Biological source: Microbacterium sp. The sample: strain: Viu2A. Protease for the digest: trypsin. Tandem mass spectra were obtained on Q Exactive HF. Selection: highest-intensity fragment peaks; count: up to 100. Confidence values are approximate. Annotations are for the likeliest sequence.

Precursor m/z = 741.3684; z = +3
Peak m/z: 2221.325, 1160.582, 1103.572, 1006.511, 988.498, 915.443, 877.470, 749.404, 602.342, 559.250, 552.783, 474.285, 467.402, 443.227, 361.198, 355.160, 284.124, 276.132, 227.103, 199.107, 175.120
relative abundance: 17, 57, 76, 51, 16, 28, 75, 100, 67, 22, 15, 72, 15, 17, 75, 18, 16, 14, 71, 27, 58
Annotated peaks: 749.404: y5, 1103.572: y8, 361.198: y2, 877.470: y6, 474.285: y3, 227.103: b2-NH3, 602.342: y4, 175.120: y1, 1160.582: y9, 1006.511: y7, 915.443: b8, 355.160: int. PEQ, 443.227: b4, 988.498: y7-H2O, 284.124: int. GPE
Match: DKAQTLEEFGPEQFQLWR
Reliability: very high
Competing matches: none
Precursor error: +1.3 ppm
Backbone bonds with an ion: 11 of 17
Observed mass: 2221.083 Da
Residues whose order the peaks leave open: D1-Q4, T5-E8